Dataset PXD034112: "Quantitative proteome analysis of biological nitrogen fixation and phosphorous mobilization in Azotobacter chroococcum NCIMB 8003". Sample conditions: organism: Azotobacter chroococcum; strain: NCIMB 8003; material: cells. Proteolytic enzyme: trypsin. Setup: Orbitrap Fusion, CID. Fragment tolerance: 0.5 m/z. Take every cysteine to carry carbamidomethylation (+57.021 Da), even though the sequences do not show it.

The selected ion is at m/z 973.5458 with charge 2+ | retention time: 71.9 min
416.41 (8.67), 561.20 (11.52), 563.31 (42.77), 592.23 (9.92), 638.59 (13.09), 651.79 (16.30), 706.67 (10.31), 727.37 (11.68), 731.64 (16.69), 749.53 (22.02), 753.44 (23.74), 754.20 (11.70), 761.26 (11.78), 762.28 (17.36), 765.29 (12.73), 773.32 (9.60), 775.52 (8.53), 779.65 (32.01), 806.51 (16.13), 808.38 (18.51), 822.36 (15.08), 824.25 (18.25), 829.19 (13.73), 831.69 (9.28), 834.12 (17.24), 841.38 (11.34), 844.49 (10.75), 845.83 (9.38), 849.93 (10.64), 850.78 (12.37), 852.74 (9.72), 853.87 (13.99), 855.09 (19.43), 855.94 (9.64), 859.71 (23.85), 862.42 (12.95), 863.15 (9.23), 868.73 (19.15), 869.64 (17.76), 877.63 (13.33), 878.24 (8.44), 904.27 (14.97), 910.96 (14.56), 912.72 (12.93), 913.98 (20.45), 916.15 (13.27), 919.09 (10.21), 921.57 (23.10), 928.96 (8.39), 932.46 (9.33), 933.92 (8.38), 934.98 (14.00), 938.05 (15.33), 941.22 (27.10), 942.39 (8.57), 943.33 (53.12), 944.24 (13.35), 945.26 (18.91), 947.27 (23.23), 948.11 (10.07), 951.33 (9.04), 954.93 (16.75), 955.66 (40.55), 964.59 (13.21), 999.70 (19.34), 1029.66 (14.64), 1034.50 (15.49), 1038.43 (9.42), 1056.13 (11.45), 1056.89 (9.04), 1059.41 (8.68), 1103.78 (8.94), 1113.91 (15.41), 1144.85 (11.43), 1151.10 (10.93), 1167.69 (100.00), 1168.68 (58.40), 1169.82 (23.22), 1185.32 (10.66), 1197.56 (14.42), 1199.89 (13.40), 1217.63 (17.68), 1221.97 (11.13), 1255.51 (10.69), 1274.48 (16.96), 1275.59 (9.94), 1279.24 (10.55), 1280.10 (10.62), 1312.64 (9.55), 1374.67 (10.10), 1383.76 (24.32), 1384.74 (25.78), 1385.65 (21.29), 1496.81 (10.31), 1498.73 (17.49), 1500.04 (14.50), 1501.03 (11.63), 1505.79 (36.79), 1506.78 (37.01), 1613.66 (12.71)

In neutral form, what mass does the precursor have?
By the relation M = (m/z − 1.00728) × 2, M is 1945.077 Da.

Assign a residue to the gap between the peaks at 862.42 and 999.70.
That is a gap of 137.28, so it matches histidine (H) (residue mass 137.06).

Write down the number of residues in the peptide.
Residue count: 19.

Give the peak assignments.
563.31 y4; 749.53 y6; 862.42 y7; 999.70 y8; 1167.69 y10; 1505.79 y13; 779.65 b9; 1383.76 b15; 1496.81 b16; 964.59 precursor-H2O 2+; 1168.68 y10 isotope; 1384.74 b15 isotope; 1506.78 y13 isotope

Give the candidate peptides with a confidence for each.
AGIGAAPQLPAHLADLFQR
Assignment confidence: confident, 99%
Also possible: none

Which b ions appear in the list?
b9, b15 and b16.

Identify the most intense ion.
That's y10 at m/z 1167.69, in other words the last 10 residues (PAHLADLFQR), charge 1+.

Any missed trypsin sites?
No site was missed.

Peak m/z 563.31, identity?
The identity of the m/z 563.31 peak is y4: the last 4 residues (LFQR), charge 1+.